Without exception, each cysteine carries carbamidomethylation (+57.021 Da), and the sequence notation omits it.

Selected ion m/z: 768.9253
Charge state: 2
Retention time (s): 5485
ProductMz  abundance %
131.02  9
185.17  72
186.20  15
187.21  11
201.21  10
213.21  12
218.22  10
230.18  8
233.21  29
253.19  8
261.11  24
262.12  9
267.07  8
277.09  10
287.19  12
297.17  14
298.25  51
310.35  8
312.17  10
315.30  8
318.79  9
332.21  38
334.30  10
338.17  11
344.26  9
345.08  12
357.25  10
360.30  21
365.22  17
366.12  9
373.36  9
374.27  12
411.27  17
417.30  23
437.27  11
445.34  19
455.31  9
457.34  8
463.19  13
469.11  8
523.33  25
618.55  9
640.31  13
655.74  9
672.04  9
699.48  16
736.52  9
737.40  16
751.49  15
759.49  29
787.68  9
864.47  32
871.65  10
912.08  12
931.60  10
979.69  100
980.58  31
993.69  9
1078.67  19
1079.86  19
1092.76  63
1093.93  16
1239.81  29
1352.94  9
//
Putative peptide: IALFIDGANVYAAAK, 0.99
PTMs: none
Molecular formula: C72H113N17O20
Precursor mass error: +0.8 ppm
Intensity explained: 45%
Cleavages seen: 9 of 14
Organism: Deinococcus radiodurans
Measured neutral mass: 1535.836 Da
Order not shown by the fragments: I1-A2, G7-A8, N9-V10, A14-K15
Annotation: b2 at 185.17 | y2-NH3 at 201.21 | y2 at 218.22 | b3 at 298.25 | y4 at 360.30 | a4 at 417.30 | b4 at 445.34 | y5 at 523.33 | y7 at 736.52 | y9 at 864.47 | y10 at 979.69 | y10 13C at 980.58 | y11 at 1092.76 | y11 13C at 1093.93 | y12 at 1239.81

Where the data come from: The enzyme used for digestion was trypsin. Fragmentation = HCD. Fragment masses are of low resolution, good to about 0.5 m/z.